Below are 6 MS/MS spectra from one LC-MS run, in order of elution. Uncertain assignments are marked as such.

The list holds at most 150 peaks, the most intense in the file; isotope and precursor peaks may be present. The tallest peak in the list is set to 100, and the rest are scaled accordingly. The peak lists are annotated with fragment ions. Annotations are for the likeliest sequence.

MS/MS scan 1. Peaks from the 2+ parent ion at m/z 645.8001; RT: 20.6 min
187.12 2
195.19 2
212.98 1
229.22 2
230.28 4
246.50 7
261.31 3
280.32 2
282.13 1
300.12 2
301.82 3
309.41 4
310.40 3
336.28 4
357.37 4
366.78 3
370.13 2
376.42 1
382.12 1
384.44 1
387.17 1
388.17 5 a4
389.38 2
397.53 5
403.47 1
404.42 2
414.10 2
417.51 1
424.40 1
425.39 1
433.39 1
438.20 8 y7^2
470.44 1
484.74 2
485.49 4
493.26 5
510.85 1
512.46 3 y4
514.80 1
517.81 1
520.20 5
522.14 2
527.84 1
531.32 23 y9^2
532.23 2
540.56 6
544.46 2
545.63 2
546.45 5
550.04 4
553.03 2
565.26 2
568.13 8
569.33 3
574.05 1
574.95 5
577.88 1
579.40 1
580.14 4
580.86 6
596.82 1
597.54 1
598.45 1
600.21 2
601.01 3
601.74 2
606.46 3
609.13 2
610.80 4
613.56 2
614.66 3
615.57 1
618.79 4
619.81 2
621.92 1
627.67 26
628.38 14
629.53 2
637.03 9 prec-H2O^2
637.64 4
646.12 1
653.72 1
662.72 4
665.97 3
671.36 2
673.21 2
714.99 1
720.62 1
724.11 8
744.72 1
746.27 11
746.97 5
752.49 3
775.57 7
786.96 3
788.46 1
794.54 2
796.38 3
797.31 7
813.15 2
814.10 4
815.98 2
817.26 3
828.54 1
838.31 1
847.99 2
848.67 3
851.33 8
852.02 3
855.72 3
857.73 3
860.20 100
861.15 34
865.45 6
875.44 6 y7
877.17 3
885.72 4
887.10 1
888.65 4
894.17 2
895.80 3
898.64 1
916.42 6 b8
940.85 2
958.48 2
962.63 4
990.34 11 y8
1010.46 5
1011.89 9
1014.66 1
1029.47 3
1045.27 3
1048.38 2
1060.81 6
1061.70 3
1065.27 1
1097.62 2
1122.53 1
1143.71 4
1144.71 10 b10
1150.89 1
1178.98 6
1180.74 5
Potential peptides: {"NDADSIYHEVK": "55%", "anything else": "45%"}

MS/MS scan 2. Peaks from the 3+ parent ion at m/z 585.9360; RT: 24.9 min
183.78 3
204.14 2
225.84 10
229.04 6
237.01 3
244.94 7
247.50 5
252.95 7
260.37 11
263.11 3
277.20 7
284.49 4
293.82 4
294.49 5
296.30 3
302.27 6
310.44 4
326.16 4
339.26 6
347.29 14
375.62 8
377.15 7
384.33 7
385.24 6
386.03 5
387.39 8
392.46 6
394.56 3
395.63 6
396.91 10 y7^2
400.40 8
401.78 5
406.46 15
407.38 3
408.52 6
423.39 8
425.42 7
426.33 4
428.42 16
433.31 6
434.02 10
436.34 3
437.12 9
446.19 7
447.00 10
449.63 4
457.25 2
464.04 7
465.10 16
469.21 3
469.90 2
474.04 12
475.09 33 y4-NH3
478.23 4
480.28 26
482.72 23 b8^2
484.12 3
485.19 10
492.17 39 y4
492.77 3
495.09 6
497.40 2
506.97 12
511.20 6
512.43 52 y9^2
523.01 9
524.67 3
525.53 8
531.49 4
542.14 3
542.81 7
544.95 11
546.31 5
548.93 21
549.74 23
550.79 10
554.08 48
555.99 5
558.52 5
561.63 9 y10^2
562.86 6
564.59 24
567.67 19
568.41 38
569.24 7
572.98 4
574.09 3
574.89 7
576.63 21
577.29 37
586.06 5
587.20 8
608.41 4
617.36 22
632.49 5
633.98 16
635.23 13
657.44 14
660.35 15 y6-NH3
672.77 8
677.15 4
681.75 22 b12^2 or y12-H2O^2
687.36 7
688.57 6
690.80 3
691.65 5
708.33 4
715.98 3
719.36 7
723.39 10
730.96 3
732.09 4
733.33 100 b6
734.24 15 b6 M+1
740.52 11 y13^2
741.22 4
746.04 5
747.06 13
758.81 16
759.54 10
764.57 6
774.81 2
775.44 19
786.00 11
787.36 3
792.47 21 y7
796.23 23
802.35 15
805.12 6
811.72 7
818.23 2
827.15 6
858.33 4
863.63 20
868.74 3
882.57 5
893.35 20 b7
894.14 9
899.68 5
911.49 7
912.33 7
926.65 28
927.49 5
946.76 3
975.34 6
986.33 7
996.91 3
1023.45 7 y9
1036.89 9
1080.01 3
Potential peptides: {"LYVEEVC[+57.0215]ADQGPTM[+15.9949]K": "99%"}
Explained intensity: 25%; Stretches of unproven order: L1-Y2, V3-E5, D9-G11, P12-K15

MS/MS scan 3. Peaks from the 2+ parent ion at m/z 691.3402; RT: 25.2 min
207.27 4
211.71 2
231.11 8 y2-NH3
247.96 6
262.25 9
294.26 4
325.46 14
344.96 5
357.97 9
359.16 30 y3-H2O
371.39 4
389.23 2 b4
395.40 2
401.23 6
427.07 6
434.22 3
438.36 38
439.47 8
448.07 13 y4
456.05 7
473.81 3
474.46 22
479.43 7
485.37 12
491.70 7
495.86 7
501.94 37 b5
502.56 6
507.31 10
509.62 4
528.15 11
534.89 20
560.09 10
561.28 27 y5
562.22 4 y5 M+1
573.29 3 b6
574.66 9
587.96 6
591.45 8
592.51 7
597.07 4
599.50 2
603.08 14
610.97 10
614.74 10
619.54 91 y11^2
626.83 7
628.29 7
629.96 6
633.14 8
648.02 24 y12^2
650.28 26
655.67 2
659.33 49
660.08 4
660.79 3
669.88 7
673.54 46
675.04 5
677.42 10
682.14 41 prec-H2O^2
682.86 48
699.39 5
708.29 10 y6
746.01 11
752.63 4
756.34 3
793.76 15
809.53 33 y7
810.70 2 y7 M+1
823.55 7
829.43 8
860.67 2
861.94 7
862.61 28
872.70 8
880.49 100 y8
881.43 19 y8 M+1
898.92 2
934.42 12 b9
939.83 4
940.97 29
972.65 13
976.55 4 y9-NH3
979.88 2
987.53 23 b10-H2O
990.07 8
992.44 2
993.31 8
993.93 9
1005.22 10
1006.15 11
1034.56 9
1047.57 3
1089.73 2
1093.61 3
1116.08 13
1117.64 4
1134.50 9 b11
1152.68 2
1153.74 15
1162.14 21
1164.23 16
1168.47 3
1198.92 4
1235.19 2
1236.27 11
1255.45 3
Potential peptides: {"SGPM[+15.9949]IATM[+15.9949]LAETK": "99%"}
Explained intensity: 36%; Stretches of unproven order: P3-M4, A10-E11, T12-K13

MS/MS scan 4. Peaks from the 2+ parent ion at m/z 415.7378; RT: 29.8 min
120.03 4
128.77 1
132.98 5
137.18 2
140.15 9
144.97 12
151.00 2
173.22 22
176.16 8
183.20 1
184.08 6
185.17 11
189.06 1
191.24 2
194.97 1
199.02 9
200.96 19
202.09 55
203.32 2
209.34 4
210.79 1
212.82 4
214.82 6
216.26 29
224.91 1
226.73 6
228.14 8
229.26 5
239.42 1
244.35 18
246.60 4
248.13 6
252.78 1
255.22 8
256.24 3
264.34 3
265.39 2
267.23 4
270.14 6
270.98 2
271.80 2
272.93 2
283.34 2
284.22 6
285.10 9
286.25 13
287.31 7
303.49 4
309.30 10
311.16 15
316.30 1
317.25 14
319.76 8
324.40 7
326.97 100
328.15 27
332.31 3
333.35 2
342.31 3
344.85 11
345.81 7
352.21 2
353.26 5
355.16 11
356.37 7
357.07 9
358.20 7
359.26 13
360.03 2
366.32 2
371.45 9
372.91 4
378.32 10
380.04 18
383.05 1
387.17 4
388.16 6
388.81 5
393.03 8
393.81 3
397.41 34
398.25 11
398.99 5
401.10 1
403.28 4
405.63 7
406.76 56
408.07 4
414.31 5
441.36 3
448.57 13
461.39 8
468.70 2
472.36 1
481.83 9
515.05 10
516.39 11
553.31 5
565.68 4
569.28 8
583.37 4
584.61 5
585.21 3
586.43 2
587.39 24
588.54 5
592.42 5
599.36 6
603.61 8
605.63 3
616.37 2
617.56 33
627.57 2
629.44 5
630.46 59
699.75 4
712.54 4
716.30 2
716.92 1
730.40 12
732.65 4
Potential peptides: unknown

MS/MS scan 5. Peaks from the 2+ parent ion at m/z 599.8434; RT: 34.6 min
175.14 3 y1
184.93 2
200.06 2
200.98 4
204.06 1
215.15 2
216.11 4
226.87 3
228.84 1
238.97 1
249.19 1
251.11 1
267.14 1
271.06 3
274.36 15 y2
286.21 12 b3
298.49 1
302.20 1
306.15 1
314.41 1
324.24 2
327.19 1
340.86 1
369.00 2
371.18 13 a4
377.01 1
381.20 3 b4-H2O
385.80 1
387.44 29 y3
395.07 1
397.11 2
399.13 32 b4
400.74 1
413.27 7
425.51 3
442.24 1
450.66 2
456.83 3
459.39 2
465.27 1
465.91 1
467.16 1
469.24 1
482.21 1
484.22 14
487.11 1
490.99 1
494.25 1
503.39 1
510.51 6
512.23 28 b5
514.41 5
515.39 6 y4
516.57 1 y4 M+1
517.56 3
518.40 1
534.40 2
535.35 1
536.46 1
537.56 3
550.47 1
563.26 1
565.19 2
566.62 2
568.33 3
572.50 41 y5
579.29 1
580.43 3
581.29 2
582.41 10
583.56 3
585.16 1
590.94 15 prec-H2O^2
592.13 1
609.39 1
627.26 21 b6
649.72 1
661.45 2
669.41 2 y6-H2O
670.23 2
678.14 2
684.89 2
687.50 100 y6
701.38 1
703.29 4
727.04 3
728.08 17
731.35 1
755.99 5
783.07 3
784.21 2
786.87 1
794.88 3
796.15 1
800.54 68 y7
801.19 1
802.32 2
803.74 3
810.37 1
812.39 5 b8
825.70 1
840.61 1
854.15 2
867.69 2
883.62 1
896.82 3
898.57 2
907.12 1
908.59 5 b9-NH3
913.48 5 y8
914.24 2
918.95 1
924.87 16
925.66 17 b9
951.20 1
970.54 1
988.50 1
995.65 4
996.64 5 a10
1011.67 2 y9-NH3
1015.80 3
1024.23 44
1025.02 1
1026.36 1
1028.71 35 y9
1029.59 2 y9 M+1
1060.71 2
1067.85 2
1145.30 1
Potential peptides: {"AVDILDGQIVR": "99%"}
Explained intensity: 62%; Stretches of unproven order: A1-V2

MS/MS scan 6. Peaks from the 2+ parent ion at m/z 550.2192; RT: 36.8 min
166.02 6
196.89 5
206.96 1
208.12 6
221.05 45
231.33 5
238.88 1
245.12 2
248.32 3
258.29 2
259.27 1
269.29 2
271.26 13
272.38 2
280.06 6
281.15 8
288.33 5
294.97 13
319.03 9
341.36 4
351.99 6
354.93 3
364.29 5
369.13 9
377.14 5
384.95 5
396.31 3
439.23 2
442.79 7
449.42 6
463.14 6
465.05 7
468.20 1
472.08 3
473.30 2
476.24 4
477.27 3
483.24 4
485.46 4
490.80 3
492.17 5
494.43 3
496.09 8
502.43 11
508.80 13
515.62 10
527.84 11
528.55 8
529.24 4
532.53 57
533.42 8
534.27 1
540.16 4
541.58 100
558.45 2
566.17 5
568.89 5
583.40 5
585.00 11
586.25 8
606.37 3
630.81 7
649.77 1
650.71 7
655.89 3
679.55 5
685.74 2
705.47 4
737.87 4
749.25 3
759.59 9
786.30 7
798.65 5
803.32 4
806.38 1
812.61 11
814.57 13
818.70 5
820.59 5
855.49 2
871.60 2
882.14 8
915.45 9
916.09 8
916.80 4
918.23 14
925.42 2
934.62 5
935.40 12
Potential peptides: unknown

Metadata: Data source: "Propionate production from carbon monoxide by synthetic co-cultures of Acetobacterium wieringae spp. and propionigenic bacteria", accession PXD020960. Species in the dataset: Acetobacterium wieringae and Anaerotignum neopropionicum DSM 3847. The study asks how a synthetic co-culture of the carboxydotrophic acetogen Acetobacterium wieringae strain JM and the propionigenic Anaerotignum neopropionicum converts carbon monoxide into propionate. Co-cultures grown on CO with acetate were sampled for proteomics at the acetogenic phase (day 4) and at later propionigenic phases (days 11 and 15); gel lanes were cut into slices and measured separately. Peptides were produced with trypsin as the protease. Instrument: LTQ Orbitrap (fragmentation by CID). Fragment masses are of low resolution, good to about 0.5 m/z.